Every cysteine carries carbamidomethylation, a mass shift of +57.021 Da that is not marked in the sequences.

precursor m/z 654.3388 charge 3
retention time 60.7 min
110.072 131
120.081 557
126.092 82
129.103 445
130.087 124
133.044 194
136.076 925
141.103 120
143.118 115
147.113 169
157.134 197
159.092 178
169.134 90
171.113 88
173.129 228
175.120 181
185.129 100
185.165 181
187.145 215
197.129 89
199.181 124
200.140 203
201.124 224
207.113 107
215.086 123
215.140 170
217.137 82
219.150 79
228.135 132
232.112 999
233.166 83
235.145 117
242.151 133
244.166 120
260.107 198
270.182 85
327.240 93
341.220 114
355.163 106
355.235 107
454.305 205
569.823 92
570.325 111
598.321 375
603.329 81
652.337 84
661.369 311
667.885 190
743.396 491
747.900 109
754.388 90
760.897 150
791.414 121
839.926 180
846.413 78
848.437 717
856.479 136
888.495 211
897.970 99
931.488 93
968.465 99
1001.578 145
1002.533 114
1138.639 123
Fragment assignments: y1 = 147.113; y2 = 244.166; y6 = 598.321; y9 = 931.488; y10 = 1002.533; b2 = 201.124; y1-H2O = 129.103; y1-NH3 = 130.087; a2 = 173.129; imm(Y) = 136.076
Candidates, best first:
1. SLYPEGNVVAGYIPGAEPK 90%
PTMs: none; Formula: C90H137N21O28; Precursor mass error: +0.2 ppm; Order taken from the database: S1-L2, Y3-V9, G11-I13, P14-E17

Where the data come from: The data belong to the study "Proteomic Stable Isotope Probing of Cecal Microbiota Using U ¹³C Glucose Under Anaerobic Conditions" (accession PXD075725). The sample: organism: mouse cecal microbiota; treatment: 100% U-13C glucose labelling; medium: deoxygenated M9 medium with 0.3 g/L sodium thioglycolate; setting: anaerobic incubation. The proteins were cleaved with trypsin. Note that the data were acquired on Orbitrap Fusion Lumos with HCD fragmentation.